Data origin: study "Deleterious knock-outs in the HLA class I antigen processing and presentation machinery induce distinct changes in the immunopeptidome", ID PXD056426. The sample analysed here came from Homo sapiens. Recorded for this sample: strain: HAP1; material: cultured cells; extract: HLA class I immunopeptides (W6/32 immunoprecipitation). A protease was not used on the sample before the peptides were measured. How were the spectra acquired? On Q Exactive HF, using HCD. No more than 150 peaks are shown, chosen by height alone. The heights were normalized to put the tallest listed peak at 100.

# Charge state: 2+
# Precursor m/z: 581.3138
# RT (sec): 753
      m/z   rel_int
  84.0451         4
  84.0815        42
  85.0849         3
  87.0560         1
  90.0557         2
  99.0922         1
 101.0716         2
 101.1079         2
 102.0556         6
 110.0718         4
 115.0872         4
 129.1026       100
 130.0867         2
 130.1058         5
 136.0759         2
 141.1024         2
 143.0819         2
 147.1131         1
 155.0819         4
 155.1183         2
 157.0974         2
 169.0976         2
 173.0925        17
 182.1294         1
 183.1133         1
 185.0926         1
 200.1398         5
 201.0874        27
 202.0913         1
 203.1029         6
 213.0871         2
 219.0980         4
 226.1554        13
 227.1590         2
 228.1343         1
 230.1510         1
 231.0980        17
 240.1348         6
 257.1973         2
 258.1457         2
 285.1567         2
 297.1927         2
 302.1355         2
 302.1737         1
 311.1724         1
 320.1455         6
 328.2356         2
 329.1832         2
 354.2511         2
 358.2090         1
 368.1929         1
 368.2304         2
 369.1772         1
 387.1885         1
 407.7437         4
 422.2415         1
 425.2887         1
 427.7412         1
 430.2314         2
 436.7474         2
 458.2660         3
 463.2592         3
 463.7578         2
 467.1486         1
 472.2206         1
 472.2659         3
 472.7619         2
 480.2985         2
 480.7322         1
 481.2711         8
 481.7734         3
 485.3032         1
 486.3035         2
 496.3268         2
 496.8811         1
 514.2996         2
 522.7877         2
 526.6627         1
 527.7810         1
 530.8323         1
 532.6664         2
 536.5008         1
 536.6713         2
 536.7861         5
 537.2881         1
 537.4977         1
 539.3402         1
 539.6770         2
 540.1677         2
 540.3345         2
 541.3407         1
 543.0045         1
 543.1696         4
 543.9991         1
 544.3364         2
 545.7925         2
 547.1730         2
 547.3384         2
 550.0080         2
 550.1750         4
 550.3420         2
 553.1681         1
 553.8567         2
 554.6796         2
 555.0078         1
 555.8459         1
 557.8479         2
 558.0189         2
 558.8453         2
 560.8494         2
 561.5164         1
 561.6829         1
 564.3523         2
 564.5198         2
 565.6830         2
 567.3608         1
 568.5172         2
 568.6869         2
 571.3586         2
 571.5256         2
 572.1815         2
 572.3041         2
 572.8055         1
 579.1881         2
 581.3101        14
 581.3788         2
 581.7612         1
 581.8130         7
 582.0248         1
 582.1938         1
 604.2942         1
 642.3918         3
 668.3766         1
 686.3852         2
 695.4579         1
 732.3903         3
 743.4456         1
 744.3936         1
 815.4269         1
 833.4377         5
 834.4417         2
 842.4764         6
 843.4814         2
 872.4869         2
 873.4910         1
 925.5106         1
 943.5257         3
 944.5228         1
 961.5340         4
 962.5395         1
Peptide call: AEKTKQGVTEA - 0.99
Modified residues: none
Theoretical neutral mass: 1160.6037 Da
Share of listed intensity explained: 42%
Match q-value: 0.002
Protein match: Beta-synuclein (SNCB, Q16143)
Protein's organism: Homo sapiens
Identified fragments: 84.0451 imm E-H2O | 84.0815 imm K-NH3 | 85.0849 imm K-NH3 isotope | 90.0557 y1+ | 101.0716 imm Q | 101.1079 imm K | 102.0556 imm E | 173.0925 a2+ | 201.0874 b2+ | 202.0913 b2+ isotope | 219.0980 y2+ | 240.1348 internal GVT-H2O | 258.1457 internal GVT | 285.1567 internal QGV | 302.1355 y3-H2O+ | 311.1724 b3-H2O+ | 320.1455 y3+ | 329.1832 b3+ | 358.2090 internal TKQ | 387.1885 internal GVTE | 430.2314 b4+ | 463.2592 b9-H2O++ | 463.7578 b9-H2O++ isotope | 472.2659 b9++ | 472.7619 y9-NH3++ | 481.2711 y9++ | 481.7734 y9++ isotope | 486.3035 internal KTKQ | 527.7810 b10-H2O++ | 536.7861 b10++ | 537.2881 b10++ isotope | 545.7925 y10++ | 572.3041 precursor-H2O++ | 572.8055 precursor-H2O++ isotope | 581.3101 precursor++ | 581.8130 precursor++ isotope | 604.2942 y6+ | 668.3766 b6-H2O+ | 686.3852 b6+ | 732.3903 y7+ | 815.4269 y8-H2O+ | 833.4377 y8+ | 834.4417 y8+ isotope | 842.4764 b8+ | 843.4814 b8+ isotope | 925.5106 b9-H2O+ | 943.5257 b9+ | 944.5228 b9+ isotope | 961.5340 y9+ | 962.5395 y9+ isotope